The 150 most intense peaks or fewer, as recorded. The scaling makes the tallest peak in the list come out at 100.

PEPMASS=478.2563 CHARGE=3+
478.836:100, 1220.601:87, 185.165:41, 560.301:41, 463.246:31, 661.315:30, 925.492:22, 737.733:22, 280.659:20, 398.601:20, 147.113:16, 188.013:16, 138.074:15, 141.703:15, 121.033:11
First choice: VISHAHDLPSSAAK
Match probability: 0.90
Mods: none
Formula: C62H101N19O20
Error: +0.0 ppm
Backbone bonds with an ion: 5 of 13
Stretches of unproven order: V1-I2, S3-A5, H6-L8, S10-A13
Marked peaks: [(147.113, "y(1)+"), (185.165, "a(2)+"), (280.659, "y(6)++"), (463.246, "y(5)+"), (560.301, "y(6)+"), (925.492, "y(9)+"), (1220.601, "y(12)+")]

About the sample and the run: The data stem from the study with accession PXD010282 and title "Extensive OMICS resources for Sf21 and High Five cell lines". The study covers Spodoptera frugiperda and Trichoplusia ni. Sample details: strain: High Five; material: cells; extract: tryptic peptides, high pH reversed-phase prefractionated; method: MaxQuant Andromeda peak list, HCD FTMS. The peptides come from proteins digested with trypsin. Note that fragments of known charge are reported as if singly charged.